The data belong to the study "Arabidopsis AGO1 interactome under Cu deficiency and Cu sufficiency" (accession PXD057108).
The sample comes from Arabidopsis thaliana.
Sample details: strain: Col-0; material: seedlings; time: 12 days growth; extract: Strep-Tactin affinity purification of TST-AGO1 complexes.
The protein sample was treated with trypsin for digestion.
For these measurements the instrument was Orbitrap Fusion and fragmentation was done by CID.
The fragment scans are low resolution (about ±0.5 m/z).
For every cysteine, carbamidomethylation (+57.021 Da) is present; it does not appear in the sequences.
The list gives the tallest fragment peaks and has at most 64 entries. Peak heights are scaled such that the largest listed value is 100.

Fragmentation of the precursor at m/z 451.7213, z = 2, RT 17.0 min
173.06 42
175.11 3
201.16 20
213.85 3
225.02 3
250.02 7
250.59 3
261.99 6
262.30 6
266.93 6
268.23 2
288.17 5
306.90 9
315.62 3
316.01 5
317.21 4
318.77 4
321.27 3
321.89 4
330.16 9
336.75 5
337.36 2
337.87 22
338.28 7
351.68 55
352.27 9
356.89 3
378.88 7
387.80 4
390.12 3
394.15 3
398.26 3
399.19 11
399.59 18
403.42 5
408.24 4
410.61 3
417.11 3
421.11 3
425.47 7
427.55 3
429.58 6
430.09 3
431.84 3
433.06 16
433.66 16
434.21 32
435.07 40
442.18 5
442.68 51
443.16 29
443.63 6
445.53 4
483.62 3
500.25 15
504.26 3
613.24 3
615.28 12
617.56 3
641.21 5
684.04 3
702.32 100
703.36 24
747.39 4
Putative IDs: {"SISDTHSR": "99%"}
Error: +3.0 ppm; Explained intensity: 50%; Bond coverage: 6 of 7; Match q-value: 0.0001; Source protein: Ethanolamine-phosphate cytidylyltransferase (PECT1, Q9ZVI9); Residues the ladder does not order: S1-I2
What each peak is: a2 173.06 | y1 175.11 | b2 201.16 | y2 262.30 | b3 288.17 | y6++ 351.68 | y3 399.19 | parent-H2O++ 442.68 | y4 500.25 | b5 504.26 | y5 615.28 | b6 641.21 | y6 702.32 | y6 13C 703.36